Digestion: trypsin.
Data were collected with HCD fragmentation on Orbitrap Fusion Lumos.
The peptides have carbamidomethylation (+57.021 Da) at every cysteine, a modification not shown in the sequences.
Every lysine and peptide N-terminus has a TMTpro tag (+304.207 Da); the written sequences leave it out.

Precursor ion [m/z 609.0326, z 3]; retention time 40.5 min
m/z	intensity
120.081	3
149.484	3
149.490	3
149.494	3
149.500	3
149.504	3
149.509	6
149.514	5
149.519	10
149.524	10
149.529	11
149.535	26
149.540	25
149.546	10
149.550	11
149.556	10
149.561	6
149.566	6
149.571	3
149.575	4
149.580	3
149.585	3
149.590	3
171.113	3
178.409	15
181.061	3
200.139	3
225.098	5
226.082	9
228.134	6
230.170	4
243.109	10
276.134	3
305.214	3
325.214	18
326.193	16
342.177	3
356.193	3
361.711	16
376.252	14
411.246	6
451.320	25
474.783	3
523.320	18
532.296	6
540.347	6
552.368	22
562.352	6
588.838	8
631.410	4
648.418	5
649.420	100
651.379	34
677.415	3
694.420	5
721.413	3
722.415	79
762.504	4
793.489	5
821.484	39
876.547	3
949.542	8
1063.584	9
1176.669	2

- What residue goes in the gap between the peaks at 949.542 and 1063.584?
  Observed 114.042, residue mass 114.043, matched to asparagine (N).

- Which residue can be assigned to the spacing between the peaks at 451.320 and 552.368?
  They sit 101.048 apart, and that matches threonine (T) (residue mass 101.048).

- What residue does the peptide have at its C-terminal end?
  K (lysine).

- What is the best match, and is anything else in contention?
  AFQAVQNLPTK - 0.99

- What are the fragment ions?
  y1 = 451.32, y2 = 552.37, y3 = 649.42, y3++ = 325.21, y4 = 762.50, y5 = 876.55, b1 = 376.25, b2 = 523.32, b3 = 651.38, b4 = 722.42, b5 = 821.48, b6 = 949.54, b7 = 1063.58, b8 = 1176.67, y3-H2O = 631.41, a4 = 694.42, a5 = 793.49, int(AV) = 171.11, int(VQ-CO) = 200.14, int(VQ) = 228.13, int(QN) = 243.11, int(FQ) = 276.13, int(VQN) = 342.18, int(QNL) = 356.19, Imm-F = 120.08, cleaved tag = 305.21

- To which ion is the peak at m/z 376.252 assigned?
  m/z 376.252 represents b1, namely the first residue (A), charge 1+.

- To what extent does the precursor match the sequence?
  m/z (calc) = 609.0324; error = +0.3 ppm.